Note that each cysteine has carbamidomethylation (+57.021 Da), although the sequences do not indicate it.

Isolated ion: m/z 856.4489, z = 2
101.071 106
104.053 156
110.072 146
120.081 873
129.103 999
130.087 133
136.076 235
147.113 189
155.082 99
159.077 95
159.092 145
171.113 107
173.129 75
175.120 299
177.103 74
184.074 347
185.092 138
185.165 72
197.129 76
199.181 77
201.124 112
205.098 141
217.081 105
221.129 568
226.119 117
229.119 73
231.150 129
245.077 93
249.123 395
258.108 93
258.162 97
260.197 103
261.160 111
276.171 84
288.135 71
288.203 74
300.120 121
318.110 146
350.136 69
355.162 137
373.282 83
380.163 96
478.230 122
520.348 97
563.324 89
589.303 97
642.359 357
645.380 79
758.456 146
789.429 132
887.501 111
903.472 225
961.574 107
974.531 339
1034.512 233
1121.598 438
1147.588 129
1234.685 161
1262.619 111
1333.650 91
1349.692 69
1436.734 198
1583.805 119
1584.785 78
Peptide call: KFSDIFSELQQTLR
Match confidence: high
Alternative assignments: n/a
Chemical formula: C77H122N20O24 | Precursor mass error: -6.3 ppm | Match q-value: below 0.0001 | Species: Neurospora crassa | Order not shown by the fragments: Q10-T12
Peak identities:
101.071 106 immonium Q
104.053 156 none
110.072 146 none
120.081 873 immonium F
129.103 999 none
130.087 133 none
136.076 235 none
147.113 189 none
155.082 99 none
159.077 95 none
159.092 145 none
171.113 107 none
173.129 75 none
175.120 299 y1+
177.103 74 none
184.074 347 none
185.092 138 none
185.165 72 none
197.129 76 none
199.181 77 none
201.124 112 none
205.098 141 none
217.081 105 none
221.129 568 none
226.119 117 none
229.119 73 none
231.150 129 none
245.077 93 none
249.123 395 none
258.108 93 none
258.162 97 b2-H2O+
260.197 103 none
261.160 111 none
276.171 84 b2+
288.135 71 none
288.203 74 y2+
300.120 121 none
318.110 146 none
350.136 69 internal FSD
355.162 137 none
373.282 83 none
380.163 96 none
478.230 122 b4+
520.348 97 none
563.324 89 none
589.303 97 b10-H2O++
642.359 357 none
645.380 79 y5+
758.456 146 y6+
789.429 132 none
887.501 111 y7+
903.472 225 none
961.574 107 none
974.531 339 y8+
1034.512 233 none
1121.598 438 y9+
1147.588 129 none
1234.685 161 y10+
1262.619 111 none
1333.650 91 none
1349.692 69 y11+
1436.734 198 y12+
1583.805 119 y13+
1584.785 78 none

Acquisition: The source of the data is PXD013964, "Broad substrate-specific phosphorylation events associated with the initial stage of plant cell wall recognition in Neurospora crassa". This one is from Neurospora crassa. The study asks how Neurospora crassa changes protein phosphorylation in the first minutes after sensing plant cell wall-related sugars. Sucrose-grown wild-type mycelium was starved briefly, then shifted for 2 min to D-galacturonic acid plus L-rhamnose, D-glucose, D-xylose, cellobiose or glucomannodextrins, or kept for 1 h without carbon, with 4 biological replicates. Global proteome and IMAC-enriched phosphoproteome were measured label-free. Sample conditions: strain: FGSC 2489; genotype: wild type; medium: Vogel's salts, pre-grown on 2% sucrose; treatment: D-galacturonic acid + L-rhamnose; dose: 1 mM each; time: 2 minute. Digest: trypsin. These spectra were measured on Q Exactive.